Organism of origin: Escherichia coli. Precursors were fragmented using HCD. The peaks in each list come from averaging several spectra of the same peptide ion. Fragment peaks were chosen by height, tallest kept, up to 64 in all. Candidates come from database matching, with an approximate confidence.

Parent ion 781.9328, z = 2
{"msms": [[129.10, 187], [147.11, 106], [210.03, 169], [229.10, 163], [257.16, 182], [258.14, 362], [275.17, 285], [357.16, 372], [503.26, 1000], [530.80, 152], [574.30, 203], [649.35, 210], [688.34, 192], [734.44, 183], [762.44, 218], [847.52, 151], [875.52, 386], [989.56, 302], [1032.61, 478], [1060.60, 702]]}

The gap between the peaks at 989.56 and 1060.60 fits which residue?
The gap comes to 71.04. The residue that fits is alanine (A), residue mass 71.04.

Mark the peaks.
147.11	y(1)
275.17	y(2)
503.26	y(4)
574.30	y(5)
688.34	y(6)
649.35	b(6)
762.44	b(7)
875.52	b(8)
989.56	b(9)
1060.60	b(10)
530.80	b(10) 2+
129.10	y(1)-H2O
257.16	y(2)-H2O
258.14	y(2)-NH3
734.44	a(7)
847.52	a(8)
1032.61	a(10)
229.10	int(PM)
357.16	int(PMQ)

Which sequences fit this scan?
* RVQAGHLINAPMQK 0.99

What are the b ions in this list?
b6, b7, b8, b9 and b10.